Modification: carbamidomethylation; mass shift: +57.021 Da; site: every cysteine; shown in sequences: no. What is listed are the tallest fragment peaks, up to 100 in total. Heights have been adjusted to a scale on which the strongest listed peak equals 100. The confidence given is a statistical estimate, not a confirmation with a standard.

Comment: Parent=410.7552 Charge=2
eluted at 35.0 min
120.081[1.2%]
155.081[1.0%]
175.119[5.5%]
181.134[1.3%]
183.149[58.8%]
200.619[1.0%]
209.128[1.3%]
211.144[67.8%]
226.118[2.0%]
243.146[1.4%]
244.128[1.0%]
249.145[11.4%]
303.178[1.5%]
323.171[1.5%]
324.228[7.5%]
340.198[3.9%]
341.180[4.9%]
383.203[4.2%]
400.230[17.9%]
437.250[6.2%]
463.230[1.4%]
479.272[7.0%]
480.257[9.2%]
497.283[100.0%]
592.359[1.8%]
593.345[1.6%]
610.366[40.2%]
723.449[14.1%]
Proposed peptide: PLLPPGAR [confident, 99%]
Modified residues: none
Molecular formula: C38H65N11O9
Theoretical neutral mass: 819.4967 Da
Precursor mass error: -1.0 ppm
Explained intensity: 92%
From protein: Probable E3 ubiquitin-protein ligase DTX3 (DTX3, Q8N9I9)
Protein positions: 129-136
Protein's organism: Homo sapiens
Observed mass: 819.496 Da
Residues the ladder does not order: G6-A7
Ions assigned: 497.283: y5, 211.144: b2, 183.149: a2, 610.366: y6, 400.230: y4, 723.449: y7, 249.145: y5²⁺, 480.257: y5-NH3, 324.228: b3, 175.119: y1, 383.203: y4-NH3, 226.118: int(PGA), 593.345: y6-NH3, 323.171: int(PPGA), 303.178: y3, 200.619: y4²⁺, 155.081: int(PG)

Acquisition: The specimen is from Homo sapiens. Fragment ions were generated by HCD.